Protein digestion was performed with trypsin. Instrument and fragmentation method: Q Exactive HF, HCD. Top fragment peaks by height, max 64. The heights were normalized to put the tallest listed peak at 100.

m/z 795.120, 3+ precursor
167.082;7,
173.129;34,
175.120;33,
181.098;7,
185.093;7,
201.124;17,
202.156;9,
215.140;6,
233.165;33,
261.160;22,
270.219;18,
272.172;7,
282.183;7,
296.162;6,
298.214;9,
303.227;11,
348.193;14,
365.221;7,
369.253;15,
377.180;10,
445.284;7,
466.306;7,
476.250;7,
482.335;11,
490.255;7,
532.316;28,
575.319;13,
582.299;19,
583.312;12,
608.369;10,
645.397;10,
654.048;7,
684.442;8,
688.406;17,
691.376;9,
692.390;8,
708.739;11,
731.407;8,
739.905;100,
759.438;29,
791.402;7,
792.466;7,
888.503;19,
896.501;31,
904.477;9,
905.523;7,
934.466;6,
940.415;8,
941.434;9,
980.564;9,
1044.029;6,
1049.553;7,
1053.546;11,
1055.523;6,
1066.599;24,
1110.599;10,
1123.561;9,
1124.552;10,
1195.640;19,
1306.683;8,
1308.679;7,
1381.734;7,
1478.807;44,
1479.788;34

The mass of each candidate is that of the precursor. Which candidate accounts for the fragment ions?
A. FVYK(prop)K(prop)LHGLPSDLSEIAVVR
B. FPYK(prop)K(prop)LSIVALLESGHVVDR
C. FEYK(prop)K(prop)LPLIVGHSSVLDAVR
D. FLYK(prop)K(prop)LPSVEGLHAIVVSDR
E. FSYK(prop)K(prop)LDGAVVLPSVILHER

Best fit: D
Matching b and y ions: 1 for A, 2 for B, 2 for C, 17 for D and 3 for E.

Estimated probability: 90%
Ions assigned: int PS-H2O = 167.082; y(1)+ = 175.120; int PS = 185.093; a(2)+ = 233.165; b(2)+ = 261.160; int K(prop)L-CO = 270.219; b(4)-NH3++ = 296.162; int K(prop)L = 298.214; int YK(prop) = 348.193; int K(prop)K(prop) = 369.253; y(3)+ = 377.180; y(4)+ = 476.250; int K(prop)K(prop)L = 482.335; int YK(prop)K(prop) = 532.316; y(5)+ = 575.319; int PSVEGL = 583.312; int LYK(prop)K(prop) = 645.397; y(17)+++ = 654.048; y(6)+ = 688.406; y(13)++ = 691.376; y(14)++ = 739.905; y(7)+ = 759.438; b(5)+ = 792.466; y(16)++ = 888.503; y(8)+ = 896.501; y(17)++ = 980.564; y(10)+ = 1066.599; y(11)+ = 1195.640; y(13)+ = 1381.734; y(14)+ = 1478.807